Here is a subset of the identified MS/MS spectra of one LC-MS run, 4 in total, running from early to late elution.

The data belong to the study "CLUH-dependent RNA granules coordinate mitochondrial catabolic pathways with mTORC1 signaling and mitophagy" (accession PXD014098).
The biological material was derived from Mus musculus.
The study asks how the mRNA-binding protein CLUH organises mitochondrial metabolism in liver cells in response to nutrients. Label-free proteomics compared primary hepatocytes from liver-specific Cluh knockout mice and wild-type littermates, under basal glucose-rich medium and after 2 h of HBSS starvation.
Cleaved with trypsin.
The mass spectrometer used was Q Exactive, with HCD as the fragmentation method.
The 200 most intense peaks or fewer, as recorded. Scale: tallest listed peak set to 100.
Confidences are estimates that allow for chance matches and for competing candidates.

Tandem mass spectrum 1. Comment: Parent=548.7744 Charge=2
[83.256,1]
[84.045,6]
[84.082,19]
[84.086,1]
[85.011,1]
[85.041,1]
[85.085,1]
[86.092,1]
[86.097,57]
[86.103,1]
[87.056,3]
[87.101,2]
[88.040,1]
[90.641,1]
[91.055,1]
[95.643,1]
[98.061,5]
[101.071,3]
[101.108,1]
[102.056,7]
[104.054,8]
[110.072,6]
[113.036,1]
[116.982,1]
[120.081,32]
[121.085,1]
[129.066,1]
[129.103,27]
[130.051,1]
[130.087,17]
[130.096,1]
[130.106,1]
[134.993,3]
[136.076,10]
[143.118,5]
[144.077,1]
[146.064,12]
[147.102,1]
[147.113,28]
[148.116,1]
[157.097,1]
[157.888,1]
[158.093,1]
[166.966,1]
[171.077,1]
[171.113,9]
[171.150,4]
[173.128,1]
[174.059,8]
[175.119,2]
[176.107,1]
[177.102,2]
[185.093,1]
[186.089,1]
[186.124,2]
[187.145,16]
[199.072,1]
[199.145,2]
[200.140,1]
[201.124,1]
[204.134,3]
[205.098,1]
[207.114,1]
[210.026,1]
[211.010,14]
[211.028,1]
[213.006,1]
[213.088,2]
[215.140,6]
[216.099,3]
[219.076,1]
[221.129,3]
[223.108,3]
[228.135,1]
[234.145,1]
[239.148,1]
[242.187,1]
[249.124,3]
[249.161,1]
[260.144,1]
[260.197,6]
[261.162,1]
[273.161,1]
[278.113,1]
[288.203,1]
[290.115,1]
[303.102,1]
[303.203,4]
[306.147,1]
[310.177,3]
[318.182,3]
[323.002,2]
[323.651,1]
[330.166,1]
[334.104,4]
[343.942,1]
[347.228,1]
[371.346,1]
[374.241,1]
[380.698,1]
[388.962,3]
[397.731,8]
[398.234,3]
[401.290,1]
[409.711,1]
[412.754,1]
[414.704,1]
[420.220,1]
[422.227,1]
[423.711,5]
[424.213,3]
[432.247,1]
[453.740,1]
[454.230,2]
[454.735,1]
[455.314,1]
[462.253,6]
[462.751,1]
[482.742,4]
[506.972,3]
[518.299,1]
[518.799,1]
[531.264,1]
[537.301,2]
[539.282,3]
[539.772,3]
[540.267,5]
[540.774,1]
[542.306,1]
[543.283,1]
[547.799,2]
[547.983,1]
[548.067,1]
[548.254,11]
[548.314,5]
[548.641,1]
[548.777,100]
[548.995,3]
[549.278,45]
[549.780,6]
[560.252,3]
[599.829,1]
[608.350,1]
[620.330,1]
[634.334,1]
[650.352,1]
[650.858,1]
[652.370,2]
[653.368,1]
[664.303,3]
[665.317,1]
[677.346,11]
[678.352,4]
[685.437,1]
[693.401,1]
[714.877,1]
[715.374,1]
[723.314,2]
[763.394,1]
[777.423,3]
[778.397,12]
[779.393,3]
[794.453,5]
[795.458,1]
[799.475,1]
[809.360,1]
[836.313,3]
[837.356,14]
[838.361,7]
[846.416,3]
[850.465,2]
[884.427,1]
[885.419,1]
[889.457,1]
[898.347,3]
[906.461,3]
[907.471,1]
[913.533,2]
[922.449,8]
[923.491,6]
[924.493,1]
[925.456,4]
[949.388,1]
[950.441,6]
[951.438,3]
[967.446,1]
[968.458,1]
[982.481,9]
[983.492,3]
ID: [Acetyl]-METRYNLK
ID confidence: 0.90
Not ruled out: n/a
Calculated monoisotopic mass: 1095.5383 Da; Precursor mass error: -3.7 ppm; Backbone bonds with an ion: 7 of 7; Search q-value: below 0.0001; Protein match: Ubiquitin-conjugating enzyme E2 J1 (Ube2j1, Q9JJZ4); Residues whose order the peaks leave open: none
Assigned peaks: 548.777: precursor²⁺; 86.097: imm(L/I); 549.278: precursor²⁺ 13C; 147.113: y1; 129.103: y1-H2O; 84.082: imm(K-NH3); 130.087: y1-NH3; 837.356: b6; 146.064: a1; 136.076: imm(Y); 104.054: imm(M); 174.059: b1; 922.449: a7; 397.731: y6²⁺; 838.361: b6 13C; 102.056: imm(E); 260.197: y2; 950.441: b7; 549.780: precursor²⁺ 13C2; 462.253: y7²⁺; 923.491: y7; 84.045: imm(E-H2O); 794.453: y6; 540.267: precursor-NH3²⁺; 539.772: precursor-H2O²⁺; 560.252: b4; 87.056: imm(N); 906.461: y7-NH3; 951.438: b7 13C; 398.234: y6²⁺ 13C; 777.423: y6-NH3; 723.314: b5; 87.101: imm(L/I) 13C; 537.301: y4; 462.751: y7²⁺ 13C; 453.740: y7-NH3²⁺; 907.471: y7-NH3 13C; 924.493: y7 13C; 242.187: y2-H2O; 148.116: y1 13C; 303.102: b2; 693.401: y5; 374.241: y3; 795.458: y6 13C; 101.108: imm(K); 809.360: a6; 540.774: precursor-NH3²⁺ 13C

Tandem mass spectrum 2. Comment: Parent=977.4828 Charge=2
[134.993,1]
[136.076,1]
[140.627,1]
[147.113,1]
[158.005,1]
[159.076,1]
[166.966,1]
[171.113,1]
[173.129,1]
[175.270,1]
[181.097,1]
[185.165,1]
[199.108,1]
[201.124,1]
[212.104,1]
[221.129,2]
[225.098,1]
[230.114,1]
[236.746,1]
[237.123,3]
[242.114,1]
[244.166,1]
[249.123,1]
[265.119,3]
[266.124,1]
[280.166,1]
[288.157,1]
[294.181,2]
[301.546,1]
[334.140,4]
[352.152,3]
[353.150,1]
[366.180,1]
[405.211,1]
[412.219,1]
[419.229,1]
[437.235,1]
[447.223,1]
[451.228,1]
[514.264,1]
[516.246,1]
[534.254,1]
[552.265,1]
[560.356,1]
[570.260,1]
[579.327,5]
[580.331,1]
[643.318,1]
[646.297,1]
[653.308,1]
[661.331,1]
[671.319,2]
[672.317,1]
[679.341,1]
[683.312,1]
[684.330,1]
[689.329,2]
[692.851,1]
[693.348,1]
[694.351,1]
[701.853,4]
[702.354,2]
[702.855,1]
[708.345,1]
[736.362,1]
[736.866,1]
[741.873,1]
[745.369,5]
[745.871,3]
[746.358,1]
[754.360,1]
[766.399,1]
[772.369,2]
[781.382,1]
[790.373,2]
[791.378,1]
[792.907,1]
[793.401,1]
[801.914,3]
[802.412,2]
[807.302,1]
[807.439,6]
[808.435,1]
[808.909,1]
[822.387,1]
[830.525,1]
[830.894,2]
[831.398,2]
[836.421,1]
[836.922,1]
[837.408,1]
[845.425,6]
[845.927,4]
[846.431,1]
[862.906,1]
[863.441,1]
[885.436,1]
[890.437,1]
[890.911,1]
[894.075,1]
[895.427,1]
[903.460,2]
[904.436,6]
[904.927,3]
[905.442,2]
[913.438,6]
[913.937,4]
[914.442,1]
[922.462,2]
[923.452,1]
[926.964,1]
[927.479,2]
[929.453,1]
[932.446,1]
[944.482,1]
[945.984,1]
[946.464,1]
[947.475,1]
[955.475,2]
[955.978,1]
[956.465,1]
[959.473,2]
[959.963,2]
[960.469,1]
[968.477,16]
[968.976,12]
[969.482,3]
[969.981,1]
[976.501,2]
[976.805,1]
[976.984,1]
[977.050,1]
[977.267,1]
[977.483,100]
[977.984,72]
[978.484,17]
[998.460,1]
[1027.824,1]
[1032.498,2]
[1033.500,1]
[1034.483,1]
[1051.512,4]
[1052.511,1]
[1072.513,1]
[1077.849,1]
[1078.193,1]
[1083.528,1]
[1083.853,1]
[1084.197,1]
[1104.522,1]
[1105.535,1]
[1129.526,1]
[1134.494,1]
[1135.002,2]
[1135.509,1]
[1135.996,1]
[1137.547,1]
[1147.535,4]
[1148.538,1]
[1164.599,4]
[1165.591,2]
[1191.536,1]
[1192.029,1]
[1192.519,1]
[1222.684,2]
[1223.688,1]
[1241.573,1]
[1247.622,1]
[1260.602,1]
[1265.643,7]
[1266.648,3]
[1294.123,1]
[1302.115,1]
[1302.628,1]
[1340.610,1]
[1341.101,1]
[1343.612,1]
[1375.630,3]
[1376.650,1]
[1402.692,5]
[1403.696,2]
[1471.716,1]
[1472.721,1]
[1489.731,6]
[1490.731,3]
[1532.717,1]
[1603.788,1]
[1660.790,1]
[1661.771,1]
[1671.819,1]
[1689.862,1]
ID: TYSISHTLEDLDREFK
ID confidence: 0.99
Not ruled out: n/a
Calculated monoisotopic mass: 1952.9480 Da; Precursor mass error: +1.6 ppm; Backbone bonds with an ion: 14 of 15; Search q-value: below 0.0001; Protein match: UDP-glucuronosyltransferase 1A9 (Ugt1a9, Q62452); Residues whose order the peaks leave open: R13-E14
Assigned peaks: 977.483: precursor²⁺; 977.984: precursor²⁺ 13C; 978.484: precursor²⁺ 13C2; 968.477: precursor-H2O²⁺; 968.976: precursor-H2O²⁺ 13C; 1265.643: y10; 904.436: b15²⁺; 845.425: y14²⁺; 1489.731: y12; 807.439: y6; 579.327: y4; 745.369: y12²⁺; 1402.692: y11; 845.927: y14²⁺ 13C; 1051.512: y8; 1164.599: y9; 701.853: y11²⁺; 334.140: b3-H2O; 1147.535: b10; 352.152: b3; 237.123: a2; 1490.731: y12 13C; 969.482: precursor-H2O²⁺ 13C2; 745.871: y12²⁺ 13C; 1375.630: b12; 1266.648: y10 13C; 265.119: b2; 801.914: y13²⁺; 922.462: y7; 790.373: b7; 830.894: b14²⁺; 802.412: y13²⁺ 13C; 702.354: y11²⁺ 13C; 294.181: y2; 1403.696: y11 13C; 671.319: b6-H2O; 689.329: b6; 903.460: b8; 1032.498: b9; 772.369: b7-H2O; 831.398: b14²⁺ 13C; 1033.500: b9 13C; 661.331: a6; 692.851: y11-H2O²⁺; 1148.538: b10 13C; 836.421: y14-H2O²⁺; 1689.862: y14; 447.223: b4-H2O; 147.113: y1; 885.436: b8-H2O; 694.351: y5; 736.362: y12-H2O²⁺; 1247.622: y10-H2O; 136.076: imm(Y); 808.435: y6 13C; 580.331: y4 13C; 1052.511: y8 13C; 225.098: SH internal; 534.254: b5-H2O; 736.866: y12-H2O²⁺ 13C; 672.317: b6-H2O 13C; 1660.790: b14; 895.427: b15-H2O²⁺; 1034.483: y8-NH3; 201.124: SI internal; 1472.721: y12-NH3; 1471.716: y12-H2O; 836.922: y14-H2O²⁺ 13C; 1129.526: b10-H2O; 846.431: y14²⁺ 13C2; 702.855: y11²⁺ 13C2; 969.981: precursor-H2O²⁺ 13C3; 1671.819: y14-H2O; 791.378: b7 13C; 405.211: y3-H2O; 822.387: b14-NH3²⁺; 288.157: SIS internal; 792.907: y13-H2O²⁺; 1260.602: b11; 926.964: y15²⁺; 693.348: y11-H2O²⁺ 13C; 514.264: LDRE internal; 552.265: b5; 266.124: b2 13C; 173.129: SI-CO internal

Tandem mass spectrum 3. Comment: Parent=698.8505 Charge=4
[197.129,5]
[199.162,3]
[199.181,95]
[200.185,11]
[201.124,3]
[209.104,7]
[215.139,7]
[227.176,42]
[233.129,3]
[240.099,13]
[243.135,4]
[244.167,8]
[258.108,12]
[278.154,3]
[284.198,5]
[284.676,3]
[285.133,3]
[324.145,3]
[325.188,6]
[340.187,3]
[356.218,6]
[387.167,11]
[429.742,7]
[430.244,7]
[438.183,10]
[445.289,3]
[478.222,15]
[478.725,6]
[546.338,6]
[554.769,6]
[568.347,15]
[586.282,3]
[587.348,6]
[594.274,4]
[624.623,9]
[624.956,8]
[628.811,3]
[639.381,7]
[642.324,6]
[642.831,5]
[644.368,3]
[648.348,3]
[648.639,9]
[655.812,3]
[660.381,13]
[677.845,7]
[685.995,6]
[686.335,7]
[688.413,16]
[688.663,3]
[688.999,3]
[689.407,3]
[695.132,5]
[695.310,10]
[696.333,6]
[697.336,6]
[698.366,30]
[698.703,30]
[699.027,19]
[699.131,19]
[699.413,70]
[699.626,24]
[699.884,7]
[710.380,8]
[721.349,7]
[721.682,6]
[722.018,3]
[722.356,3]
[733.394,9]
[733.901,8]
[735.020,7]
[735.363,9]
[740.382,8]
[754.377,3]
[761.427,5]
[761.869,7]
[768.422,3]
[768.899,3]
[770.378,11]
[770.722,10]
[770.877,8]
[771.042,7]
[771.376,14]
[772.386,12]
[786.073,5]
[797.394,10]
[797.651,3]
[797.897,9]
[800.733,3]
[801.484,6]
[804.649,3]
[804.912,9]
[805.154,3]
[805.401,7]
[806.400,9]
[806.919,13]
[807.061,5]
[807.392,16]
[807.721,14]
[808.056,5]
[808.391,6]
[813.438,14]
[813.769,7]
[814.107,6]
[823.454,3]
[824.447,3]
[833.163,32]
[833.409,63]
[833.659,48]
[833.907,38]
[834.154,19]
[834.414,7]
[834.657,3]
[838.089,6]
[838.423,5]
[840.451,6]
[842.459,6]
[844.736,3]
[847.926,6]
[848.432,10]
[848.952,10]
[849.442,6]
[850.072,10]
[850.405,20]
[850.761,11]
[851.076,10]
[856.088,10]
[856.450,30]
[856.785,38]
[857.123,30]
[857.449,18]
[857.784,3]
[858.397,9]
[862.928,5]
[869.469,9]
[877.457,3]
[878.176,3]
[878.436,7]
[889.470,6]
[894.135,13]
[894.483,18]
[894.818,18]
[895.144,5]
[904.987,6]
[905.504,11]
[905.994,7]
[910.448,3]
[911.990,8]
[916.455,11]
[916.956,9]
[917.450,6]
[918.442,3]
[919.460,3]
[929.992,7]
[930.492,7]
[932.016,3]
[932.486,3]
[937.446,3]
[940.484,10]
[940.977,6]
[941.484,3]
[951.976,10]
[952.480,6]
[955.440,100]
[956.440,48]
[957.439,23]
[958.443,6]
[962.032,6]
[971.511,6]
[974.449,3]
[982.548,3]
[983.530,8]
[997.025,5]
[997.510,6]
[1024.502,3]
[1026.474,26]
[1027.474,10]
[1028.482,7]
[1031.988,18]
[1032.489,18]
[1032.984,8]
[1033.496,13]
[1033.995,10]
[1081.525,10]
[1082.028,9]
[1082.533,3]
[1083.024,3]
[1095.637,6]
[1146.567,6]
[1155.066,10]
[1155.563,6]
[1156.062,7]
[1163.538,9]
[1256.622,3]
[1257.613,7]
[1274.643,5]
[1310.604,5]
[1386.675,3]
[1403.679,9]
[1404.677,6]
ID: LLEQFVC[Carbamidomethyl]AHTGIIFHAPYTGVC[Carbamidomethyl]MK
ID confidence: 0.99
Not ruled out: n/a
Calculated monoisotopic mass: 2791.3648 Da; Precursor mass error: +2.9 ppm; Backbone bonds with an ion: 18 of 23; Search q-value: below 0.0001; Protein match: Small ribosomal subunit protein mS40 (Mrps18b, Q99N84); Residues whose order the peaks leave open: Y18-T19, G20-V21, M23-K24
Assigned peaks: 955.440: y8; 199.181: a2; 956.440: y8 13C; 227.176: b2; 1026.474: y9; 957.439: y8 13C2; 1031.988: y18²⁺; 1032.489: y18²⁺ 13C; 478.222: y8²⁺; 806.919: b14-NH3²⁺; 916.455: y16²⁺; 770.378: y20³⁺; 200.185: a2 13C; 1027.474: y9 13C; 438.183: y3; 1081.525: y19²⁺; 1155.066: y20²⁺; 797.394: y14²⁺; 848.432: y15²⁺ 13C; 856.088: y22³⁺; 951.976: y17²⁺; 797.897: y14²⁺ 13C; 916.956: y16²⁺ 13C; 858.397: y7; 1163.538: y10; 1082.028: y19²⁺ 13C; 1032.984: y18²⁺ 13C2; 721.349: y19³⁺; 1028.482: y9 13C2; 1156.062: y20²⁺ 13C2; 847.926: y15²⁺; 721.682: y19³⁺ 13C; 478.725: y8²⁺ 13C; 958.443: y8 13C3; 356.218: b3; 952.480: y17²⁺ 13C; 917.450: y16²⁺ 13C2; 1155.563: y20²⁺ 13C; 284.198: GII internal; 1310.604: y11; 594.274: y5; 278.154: y2; 768.899: y13²⁺; 1082.533: y19²⁺ 13C2; 628.811: b11²⁺; 1256.622: b11; 722.356: y19³⁺ 13C3; 722.018: y19³⁺ 13C2; 655.812: y11²⁺

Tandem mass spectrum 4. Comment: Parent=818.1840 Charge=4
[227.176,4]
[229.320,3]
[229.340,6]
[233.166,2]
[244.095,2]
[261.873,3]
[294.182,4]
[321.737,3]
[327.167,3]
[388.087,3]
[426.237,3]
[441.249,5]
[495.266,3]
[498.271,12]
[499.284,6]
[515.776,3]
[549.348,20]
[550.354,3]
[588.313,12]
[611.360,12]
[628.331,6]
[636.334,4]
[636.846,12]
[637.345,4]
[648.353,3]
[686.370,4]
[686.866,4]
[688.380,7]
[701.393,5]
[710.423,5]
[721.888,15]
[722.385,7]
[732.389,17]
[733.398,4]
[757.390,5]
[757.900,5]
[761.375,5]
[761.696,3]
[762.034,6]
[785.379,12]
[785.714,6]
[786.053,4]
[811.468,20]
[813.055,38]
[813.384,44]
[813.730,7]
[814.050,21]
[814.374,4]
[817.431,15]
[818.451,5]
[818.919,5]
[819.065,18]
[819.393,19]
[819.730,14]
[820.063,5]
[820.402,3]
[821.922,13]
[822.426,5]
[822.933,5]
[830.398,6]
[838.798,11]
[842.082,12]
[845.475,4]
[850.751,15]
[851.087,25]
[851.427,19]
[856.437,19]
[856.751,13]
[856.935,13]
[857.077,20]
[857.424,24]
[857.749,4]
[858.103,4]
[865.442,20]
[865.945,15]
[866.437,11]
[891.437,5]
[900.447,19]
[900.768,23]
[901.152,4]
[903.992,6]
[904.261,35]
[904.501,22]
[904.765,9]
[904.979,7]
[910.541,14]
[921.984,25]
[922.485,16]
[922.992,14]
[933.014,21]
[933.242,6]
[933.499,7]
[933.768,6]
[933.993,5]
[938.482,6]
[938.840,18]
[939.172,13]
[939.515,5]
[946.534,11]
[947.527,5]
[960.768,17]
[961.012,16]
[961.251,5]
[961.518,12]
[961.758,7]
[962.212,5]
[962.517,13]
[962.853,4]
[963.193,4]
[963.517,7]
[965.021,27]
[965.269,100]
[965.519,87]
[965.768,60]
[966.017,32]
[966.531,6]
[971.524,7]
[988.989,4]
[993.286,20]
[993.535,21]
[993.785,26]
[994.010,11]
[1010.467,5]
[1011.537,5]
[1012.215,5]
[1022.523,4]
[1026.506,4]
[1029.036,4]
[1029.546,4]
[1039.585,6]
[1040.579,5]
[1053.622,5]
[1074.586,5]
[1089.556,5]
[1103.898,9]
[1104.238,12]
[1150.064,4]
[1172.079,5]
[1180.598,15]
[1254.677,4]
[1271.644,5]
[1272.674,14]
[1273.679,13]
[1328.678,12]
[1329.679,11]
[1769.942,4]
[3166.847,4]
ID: KRTGPAATTLSDTAAAESLVDSSEVTVIGFFK
ID confidence: 0.90
Not ruled out: n/a
Calculated monoisotopic mass: 3268.6827 Da; Precursor mass error: +7.4 ppm; Backbone bonds with an ion: 17 of 31; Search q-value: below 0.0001; Protein match: Protein disulfide-isomerase (P4hb, P09103); Residues whose order the peaks leave open: K1-A6, A7-L10, S11-A14, V27-I28, F31-K32
Assigned peaks: 921.984: b19²⁺; 811.468: y7; 865.442: b18²⁺; 856.437: b18-H2O²⁺; 922.485: b19²⁺ 13C; 721.888: b15²⁺; 865.945: b18²⁺ 13C; 1180.598: b24²⁺; 922.992: b19²⁺ 13C2; 910.541: y8; 962.517: b20-H2O²⁺; 821.922: b17²⁺; 856.935: b18-H2O²⁺ 13C; 498.271: y4; 611.360: b6; 1328.678: y12; 1329.679: y12 13C; 722.385: b15²⁺ 13C; 971.524: b20²⁺; 1039.585: y9; 499.284: b10²⁺; 757.390: b16²⁺; 1172.079: b24-NH3²⁺; 822.426: b17²⁺ 13C; 710.423: y6; 441.249: y3; 822.933: b17²⁺ 13C2; 1271.644: b26-H2O²⁺; 1029.546: b21²⁺ 13C; 294.182: y2; 1029.036: b21²⁺; 686.370: b14²⁺; 686.866: b14²⁺ 13C; 327.167: TGPA internal